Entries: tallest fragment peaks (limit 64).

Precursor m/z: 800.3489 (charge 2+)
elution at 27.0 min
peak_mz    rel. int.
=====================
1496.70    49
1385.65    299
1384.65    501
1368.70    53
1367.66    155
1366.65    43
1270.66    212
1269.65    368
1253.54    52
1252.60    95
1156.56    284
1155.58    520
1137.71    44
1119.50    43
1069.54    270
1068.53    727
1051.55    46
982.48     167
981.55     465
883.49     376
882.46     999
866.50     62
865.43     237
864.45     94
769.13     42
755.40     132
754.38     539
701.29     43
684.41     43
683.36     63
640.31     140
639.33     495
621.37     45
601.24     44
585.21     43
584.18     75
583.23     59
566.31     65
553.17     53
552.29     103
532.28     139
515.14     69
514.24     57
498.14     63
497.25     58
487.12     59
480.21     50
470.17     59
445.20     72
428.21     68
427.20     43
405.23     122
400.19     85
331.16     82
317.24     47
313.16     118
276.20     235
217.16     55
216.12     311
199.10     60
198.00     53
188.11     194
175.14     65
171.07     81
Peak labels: 175.14 y1, 188.11 a2, 198.00 b2-H2O, 199.10 b2-NH3, 216.12 b2, 276.20 y2, 313.16 b3-H2O, 331.16 b3, 405.23 y3, 427.20 b4-H2O, 428.21 b4-NH3, 445.20 b4, 514.24 b5-H2O, 515.14 b5-NH3, 532.28 b5, 552.29 y4, 601.24 b6-H2O, 621.37 y5-H2O, 639.33 y5, 640.31 y5 13C, 701.29 b7-NH3, 754.38 y6, 755.40 y6 13C, 864.45 y7-H2O, 865.43 y7-NH3, 866.50 y7-NH3 13C, 882.46 y7, 883.49 y7 13C, 981.55 y8, 982.48 y8 13C, 1051.55 y9-NH3, 1068.53 y9, 1069.54 y9 13C, 1155.58 y10, 1156.56 y10 13C, 1252.60 y11-NH3, 1253.54 y11-NH3 13C, 1269.65 y11, 1270.66 y11 13C, 1366.65 y12-H2O, 1367.66 y12-NH3, 1368.70 y12-NH3 13C, 1384.65 y12, 1385.65 y12 13C
Possible sequences: {"NTDNSSVQDSFETR": "secure, 99%"}
Modified residues: none | Calculated monoisotopic mass: 1598.6809 Da | Cleavages seen: 12 of 13 | Neutral mass: 1598.683 Da

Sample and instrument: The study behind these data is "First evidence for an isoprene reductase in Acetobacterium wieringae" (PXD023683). Sample details: organism: enrichment culture (Acetobacterium wieringae and Comamonas sp.); material: cells; medium: H2/bicarbonate minimal medium; treatment: isoprene; time: 10 days. Protease: trypsin. Mass spectrometer: Orbitrap Fusion Lumos. Fragmentation method: HCD. Fragment masses are of low resolution, good to about 0.5 m/z.